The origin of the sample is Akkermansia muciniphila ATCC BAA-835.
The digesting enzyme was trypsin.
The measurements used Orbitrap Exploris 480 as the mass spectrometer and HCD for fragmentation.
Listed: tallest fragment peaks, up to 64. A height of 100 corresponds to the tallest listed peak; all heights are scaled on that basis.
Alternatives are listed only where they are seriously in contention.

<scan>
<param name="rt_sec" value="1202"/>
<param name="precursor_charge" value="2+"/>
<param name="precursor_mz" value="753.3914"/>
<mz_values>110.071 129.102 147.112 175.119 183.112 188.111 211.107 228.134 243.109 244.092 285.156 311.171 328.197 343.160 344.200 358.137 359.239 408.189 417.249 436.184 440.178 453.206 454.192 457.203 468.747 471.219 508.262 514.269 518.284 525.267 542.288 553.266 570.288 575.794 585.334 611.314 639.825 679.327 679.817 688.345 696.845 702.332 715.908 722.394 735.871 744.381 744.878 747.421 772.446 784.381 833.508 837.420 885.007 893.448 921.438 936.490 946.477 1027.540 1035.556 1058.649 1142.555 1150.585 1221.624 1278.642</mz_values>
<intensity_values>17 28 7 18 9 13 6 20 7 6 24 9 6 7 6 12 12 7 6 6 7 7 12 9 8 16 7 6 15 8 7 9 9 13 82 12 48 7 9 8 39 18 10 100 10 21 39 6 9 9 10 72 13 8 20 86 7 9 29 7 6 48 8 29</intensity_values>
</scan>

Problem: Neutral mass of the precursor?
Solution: Neutral mass: 1504.768 Da; formula: (m/z − 1.00728) × 2.

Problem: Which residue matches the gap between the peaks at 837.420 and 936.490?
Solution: The residue mass of valine (V) is 99.068, which matches the gap of 99.070.

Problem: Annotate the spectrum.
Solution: 175.119 [y1+] | 359.239 [y3+] | 585.334 [y5+] | 722.394 [y6+] | 837.420 [y7+] | 936.490 [y8+] | 468.747 [y8++] | 1035.556 [y9+] | 518.284 [y9++] | 1150.585 [y10+] | 575.794 [y10++] | 1221.624 [y11+] | 611.314 [y11++] | 1278.642 [y12+] | 639.825 [y12++] | 696.845 [y13++] | 228.134 [b2+] | 285.156 [b3+] | 471.219 [b5+] | 570.288 [b6+] | 784.381 [b8+] | 921.438 [b9+] | 211.107 [b2-NH3+] | 453.206 [b5-H2O+] | 454.192 [b5-NH3+] | 553.266 [b6-NH3+] | 893.448 [a9+] | 744.381 [prec-H2O++] | 744.878 [prec-NH3++] | 243.109 [internal NGA] | 244.092 [internal GAD] | 343.160 [internal GADV] | 358.137 [internal NGAD] | 110.071 [imm H]

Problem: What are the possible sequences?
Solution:
#1 LNGADVVDHPELAR [0.99]

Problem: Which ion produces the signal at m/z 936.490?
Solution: Identity of m/z 936.490: y8+ - the last 8 residues (VDHPELAR), charge 1+.

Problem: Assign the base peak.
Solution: m/z 722.394 corresponds to y6+, i.e. the last 6 residues (HPELAR), charge 1+.

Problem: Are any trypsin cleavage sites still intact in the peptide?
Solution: No, none.

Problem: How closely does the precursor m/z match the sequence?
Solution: The theoretical value, m/z 753.3890, yields a relative error of +3.2 ppm.